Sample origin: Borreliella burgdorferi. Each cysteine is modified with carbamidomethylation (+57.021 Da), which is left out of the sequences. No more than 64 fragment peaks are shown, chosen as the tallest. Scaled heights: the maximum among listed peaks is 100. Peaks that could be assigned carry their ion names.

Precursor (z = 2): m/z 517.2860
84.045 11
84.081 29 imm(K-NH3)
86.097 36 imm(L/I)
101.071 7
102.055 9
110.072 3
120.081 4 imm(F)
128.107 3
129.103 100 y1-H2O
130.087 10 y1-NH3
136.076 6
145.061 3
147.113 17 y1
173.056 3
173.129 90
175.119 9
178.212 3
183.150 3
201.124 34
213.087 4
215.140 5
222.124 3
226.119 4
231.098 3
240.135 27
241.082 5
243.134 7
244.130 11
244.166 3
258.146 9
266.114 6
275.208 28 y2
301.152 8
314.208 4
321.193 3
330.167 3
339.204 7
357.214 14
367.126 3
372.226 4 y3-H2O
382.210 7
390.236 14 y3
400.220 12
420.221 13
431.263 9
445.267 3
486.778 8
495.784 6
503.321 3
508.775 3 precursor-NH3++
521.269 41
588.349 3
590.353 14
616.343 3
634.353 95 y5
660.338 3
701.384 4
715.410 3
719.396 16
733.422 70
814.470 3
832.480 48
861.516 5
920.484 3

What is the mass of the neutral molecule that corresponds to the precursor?
In daltons, 1032.557, from (m/z − 1.00728) × 2.

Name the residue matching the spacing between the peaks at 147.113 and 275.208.
A gap of 128.095 fits lysine (K), residue mass 128.095.

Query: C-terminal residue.
Lysine [K].

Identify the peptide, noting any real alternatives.
[Acetyl]-MLLPFN[Deamidated]KK - 90%

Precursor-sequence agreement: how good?
A theoretical m/z of 517.2912 puts the error at -10.0 ppm.

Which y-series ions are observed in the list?
y1, y2, y3 and y5.